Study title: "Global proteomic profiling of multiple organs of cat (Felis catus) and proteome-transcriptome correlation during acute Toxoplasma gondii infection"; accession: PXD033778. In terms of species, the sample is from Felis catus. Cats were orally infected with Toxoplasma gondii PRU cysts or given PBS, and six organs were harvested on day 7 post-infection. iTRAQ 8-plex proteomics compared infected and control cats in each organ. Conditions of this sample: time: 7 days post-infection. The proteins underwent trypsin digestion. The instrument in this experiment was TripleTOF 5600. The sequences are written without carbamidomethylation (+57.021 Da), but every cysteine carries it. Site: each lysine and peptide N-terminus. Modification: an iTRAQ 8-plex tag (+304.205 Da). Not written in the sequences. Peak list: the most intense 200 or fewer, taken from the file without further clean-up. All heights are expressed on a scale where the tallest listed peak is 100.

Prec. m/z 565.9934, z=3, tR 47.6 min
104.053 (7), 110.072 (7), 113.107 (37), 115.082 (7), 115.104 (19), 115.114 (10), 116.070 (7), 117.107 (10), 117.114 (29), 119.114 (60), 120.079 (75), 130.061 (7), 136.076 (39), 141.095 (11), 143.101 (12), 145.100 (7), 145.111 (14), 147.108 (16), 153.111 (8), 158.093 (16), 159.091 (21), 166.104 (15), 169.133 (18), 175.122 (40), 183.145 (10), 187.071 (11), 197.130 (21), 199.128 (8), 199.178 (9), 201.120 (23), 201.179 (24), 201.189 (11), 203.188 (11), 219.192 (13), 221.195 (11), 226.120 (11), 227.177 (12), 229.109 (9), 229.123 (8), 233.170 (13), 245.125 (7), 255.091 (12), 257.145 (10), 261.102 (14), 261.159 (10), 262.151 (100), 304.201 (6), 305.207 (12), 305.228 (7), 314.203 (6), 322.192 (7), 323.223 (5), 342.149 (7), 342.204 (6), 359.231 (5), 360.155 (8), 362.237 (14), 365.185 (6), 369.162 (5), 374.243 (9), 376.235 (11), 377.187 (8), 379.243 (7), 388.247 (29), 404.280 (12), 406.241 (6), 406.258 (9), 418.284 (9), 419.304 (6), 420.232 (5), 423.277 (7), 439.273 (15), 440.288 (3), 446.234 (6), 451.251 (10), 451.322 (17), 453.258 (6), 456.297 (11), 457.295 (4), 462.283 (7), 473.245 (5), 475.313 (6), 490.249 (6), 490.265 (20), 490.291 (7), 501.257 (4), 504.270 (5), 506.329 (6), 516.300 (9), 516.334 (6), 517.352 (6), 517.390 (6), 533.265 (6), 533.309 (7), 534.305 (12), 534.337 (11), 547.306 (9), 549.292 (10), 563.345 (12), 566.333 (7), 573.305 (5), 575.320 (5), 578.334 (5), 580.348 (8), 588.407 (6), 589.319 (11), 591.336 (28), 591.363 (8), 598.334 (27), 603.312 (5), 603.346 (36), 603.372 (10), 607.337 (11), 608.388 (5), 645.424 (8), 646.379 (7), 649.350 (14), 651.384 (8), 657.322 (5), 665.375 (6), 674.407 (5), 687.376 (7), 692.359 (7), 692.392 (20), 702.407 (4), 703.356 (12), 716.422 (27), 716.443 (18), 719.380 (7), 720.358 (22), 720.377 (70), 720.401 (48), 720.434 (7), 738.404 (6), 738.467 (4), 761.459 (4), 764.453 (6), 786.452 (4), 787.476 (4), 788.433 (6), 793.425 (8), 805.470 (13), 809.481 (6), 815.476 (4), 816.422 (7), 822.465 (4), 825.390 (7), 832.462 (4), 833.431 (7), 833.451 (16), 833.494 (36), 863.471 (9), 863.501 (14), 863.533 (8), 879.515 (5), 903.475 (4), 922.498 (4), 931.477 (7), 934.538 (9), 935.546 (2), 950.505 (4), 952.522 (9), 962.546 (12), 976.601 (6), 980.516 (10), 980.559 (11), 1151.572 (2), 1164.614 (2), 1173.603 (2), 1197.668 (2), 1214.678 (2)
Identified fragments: 175.12 y1 +R, 262.15 y2 +S, 490.27 y4 +LD, 603.35 y5 +L, 716.42 y6 +L, 863.50 y7 +F, 406.26 b1 +T, 591.34 b3 +QG, 720.38 b4 +E, 833.45 b5 +L, 980.52 b6 +F, 158.09 y1-NH3, 245.13 y2-NH3, 360.16 y3-NH3, 573.31 y10-NH3²⁺, 516.30 b2-H2O, 703.36 b4-NH3, 816.42 b5-NH3, 506.33 a2, 563.35 a3, 805.47 a5, 374.24 LFL internal, 113.11 reporter, 115.10 reporter, 115.11 reporter, 117.11 reporter, 117.11 reporter, 119.11 reporter
First choice: TQGELFLLLDSR
Match probability: 0.99
Modified residues: only the fixed ones; Elemental formula: C69[13C]7H126N19[15N]O23; Monoisotopic mass: 1694.9510 Da; Explained intensity: 31%; Taxon: Felis catus; Neutral mass: 1694.958 Da